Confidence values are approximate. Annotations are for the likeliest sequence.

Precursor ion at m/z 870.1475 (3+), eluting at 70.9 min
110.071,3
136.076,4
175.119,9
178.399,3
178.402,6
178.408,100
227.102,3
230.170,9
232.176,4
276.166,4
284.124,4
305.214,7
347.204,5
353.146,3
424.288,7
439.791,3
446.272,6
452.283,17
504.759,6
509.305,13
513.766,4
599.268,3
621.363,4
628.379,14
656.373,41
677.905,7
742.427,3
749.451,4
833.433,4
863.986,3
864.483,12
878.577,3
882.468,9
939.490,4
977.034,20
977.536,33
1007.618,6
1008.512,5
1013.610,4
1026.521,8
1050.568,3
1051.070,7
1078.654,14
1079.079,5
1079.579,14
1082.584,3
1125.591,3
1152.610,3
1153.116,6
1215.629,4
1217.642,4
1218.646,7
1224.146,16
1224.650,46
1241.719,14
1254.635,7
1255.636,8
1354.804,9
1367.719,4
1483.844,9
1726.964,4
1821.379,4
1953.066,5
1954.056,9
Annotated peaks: [(136.08, "imm Y"), (175.12, "y1"), (227.10, "int PE"), (276.17, "y2"), (284.12, "int PEG"), (305.21, "intact tag"), (347.20, "y3"), (424.29, "a1"), (439.79, "y5++"), (446.27, "y4"), (452.28, "b1"), (509.31, "b2"), (599.27, "int PEGSVE"), (621.36, "y8++"), (628.38, "a3"), (656.37, "b3"), (677.91, "y9++"), (742.43, "y10++"), (863.99, "y13++"), (878.58, "y5"), (882.47, "b5"), (939.49, "b6"), (977.03, "y15++"), (977.54, "y15++ iso1"), (1007.62, "y6"), (1008.51, "b7-H2O"), (1026.52, "b7"), (1050.57, "y16++"), (1051.07, "y16++ iso1"), (1078.65, "y7"), (1079.08, "y17++"), (1125.59, "b8"), (1241.72, "y8"), (1254.64, "b9"), (1255.64, "b9 iso1"), (1354.80, "y9"), (1367.72, "b10"), (1483.84, "y10"), (1726.96, "y13"), (1953.07, "y15"), (1954.06, "y15 iso1")]
Match: (tmtpro)-FGFPEGSVELYAEK(tmtpro)VATR
Est. probability: 0.99
Modified residues: a TMTpro tag on the N-terminus and a TMTpro tag on K14; Elemental formula: C108[13C]14H188N24[15N]4O34; Calculated mass: 2607.4194 Da; Precursor error: +0.5 ppm; Explained intensity: 56%; Backbone bonds with an ion: 16 of 17; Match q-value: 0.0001; Protein's organism: Homo sapiens; Neutral mass: 2607.421 Da; Stretches of unproven order: P4-E5

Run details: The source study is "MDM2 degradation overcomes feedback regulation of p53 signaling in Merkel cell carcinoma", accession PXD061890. Sample species: Homo sapiens. The study tests whether degrading MDM2 (KTX-049, KT-253) activates p53 more potently than inhibiting it (DS-3032) in Merkel cell carcinoma. In this dataset, virus-positive MCC cell lines MKL-1 and WaGa were treated in triplicate with DMSO, KTX-049 or DS-3032 for 1 or 24 h. Their proteomes were profiled by TMT multiplexing, with each run being one fraction of a cell-line plex. Peptides were produced with trypsin as the protease. Tandem mass spectra were obtained on Orbitrap Fusion Lumos by means of HCD fragmentation.